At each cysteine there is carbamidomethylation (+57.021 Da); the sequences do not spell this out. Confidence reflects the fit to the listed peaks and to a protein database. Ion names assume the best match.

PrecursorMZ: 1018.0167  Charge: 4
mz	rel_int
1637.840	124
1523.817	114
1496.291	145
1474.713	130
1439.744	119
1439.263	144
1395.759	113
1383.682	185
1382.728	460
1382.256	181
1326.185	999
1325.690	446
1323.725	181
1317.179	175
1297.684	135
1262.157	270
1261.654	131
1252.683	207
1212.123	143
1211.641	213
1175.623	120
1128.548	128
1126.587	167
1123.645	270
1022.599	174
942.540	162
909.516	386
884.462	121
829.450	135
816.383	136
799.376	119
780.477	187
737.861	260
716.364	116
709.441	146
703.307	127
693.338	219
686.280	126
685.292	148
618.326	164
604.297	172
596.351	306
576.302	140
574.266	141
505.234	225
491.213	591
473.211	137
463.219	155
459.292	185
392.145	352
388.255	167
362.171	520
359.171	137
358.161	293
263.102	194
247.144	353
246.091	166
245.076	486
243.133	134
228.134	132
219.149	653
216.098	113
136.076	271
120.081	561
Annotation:
- 388.26: y4
- 459.29: y5 +A
- 596.35: y6 +H
- 709.44: y7 +L
- 780.48: y8 +A
- 909.52: y9 +E
- 1022.60: y10 +I
- 1123.65: y11 +T
- 1252.68: y12 +E
- 1323.73: y13 +A
- 1637.84: y16 +DQA
- 1175.62: y22++
- 1261.65: y24++ +TA
- 1325.69: y26++ +GA
- 247.14: b2 +VF
- 362.17: b3 +D
- 491.21: b4 +E
- 604.30: b5 +I
- 1317.18: y26-NH3++
- 816.38: b7-H2O
- 219.15: a2
- 463.22: a4
- 576.30: a5
- 216.10: internal-TN
- 228.13: internal-NL
- 243.13: internal-EI
- 245.08: internal-DE
- 246.09: internal-NM
- 263.10: internal-FD
- 358.16: internal-DEI
- 392.15: internal-FDE
- 120.08: immonium F
- 1262.16: y24++ isotope
- 1326.19: y26++ isotope
Best candidate: VFDEIETNMNLIGATAVEDKLQDQAAETIEALHAAGLK
Match probability: 0.99
Mods: none
Molecular formula: C176H286N46O62S
Bonds covered: 18 of 37
Residues whose order the peaks leave open: V1-F2, E6-I12, G13-A14, T15-A16, V17-Q22, D23-A25, A35-K38

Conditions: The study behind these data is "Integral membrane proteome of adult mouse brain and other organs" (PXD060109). The origin of the sample is Mus musculus. Sample conditions: genotype: wild type; material: spleen; extract: integral membrane fraction (carbonate-extracted); time: adult. Digested with trypsin.